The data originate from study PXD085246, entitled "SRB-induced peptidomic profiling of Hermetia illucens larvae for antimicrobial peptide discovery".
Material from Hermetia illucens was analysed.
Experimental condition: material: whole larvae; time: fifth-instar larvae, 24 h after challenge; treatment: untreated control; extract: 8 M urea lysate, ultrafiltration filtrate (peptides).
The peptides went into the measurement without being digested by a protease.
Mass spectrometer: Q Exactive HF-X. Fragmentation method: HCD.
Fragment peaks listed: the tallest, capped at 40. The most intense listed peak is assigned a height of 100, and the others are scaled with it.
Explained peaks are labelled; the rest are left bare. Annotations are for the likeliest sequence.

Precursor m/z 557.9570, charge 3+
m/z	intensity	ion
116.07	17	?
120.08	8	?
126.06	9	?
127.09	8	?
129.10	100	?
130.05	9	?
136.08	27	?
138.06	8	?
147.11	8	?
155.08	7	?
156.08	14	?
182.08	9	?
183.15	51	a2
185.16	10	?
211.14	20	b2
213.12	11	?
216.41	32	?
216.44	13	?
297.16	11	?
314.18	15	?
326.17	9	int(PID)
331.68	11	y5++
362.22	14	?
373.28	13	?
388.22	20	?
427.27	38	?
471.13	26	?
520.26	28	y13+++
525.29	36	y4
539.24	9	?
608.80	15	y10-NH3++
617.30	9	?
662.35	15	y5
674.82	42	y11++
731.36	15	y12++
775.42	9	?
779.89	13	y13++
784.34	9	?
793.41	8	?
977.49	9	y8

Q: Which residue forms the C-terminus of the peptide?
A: Valine, V.

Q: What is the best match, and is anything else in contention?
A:
1. IPIDQQSDIHHRNV (high)